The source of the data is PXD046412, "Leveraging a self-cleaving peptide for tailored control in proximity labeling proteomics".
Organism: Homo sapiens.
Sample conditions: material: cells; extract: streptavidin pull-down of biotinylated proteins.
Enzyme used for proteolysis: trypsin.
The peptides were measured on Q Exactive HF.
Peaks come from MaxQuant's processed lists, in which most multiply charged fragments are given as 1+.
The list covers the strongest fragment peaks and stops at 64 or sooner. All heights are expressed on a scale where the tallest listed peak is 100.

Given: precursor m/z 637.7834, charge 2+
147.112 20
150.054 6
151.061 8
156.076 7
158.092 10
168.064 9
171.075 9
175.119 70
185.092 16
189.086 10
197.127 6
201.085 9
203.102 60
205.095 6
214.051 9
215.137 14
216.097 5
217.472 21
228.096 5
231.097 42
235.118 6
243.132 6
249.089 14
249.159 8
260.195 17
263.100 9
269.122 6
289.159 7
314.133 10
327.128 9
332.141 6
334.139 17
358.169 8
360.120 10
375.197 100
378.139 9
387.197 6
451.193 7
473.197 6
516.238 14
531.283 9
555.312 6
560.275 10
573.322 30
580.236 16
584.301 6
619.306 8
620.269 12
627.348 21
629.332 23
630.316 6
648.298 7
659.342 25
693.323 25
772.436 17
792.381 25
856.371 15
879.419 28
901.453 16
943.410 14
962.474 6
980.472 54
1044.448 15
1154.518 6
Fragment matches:
y1: 175.119
y3: 451.193
y4: 580.236
y5: 693.323
y6: 856.371
y7: 943.410
y8: 1044.448
b2: 231.097
b3: 332.141
y1-NH3: 158.092
y3-CH4SO: 387.197
y4-CH4SO: 516.238
y6-CH4SO: 792.381
y7-CH4SO: 879.419
b3-H2O: 314.133
a2: 203.102
ID: TETSYLEM[Oxidation]ER (confidence 99%)
Chemical formula: C52H83N13O22S; Precursor error: +2.0 ppm; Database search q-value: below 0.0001; From protein: Histone-lysine N-methyltransferase SETD2 (SETD2, Q9BYW2); Location: 497-506; Protein's organism: Homo sapiens; Precursor neutral mass: 1273.552 Da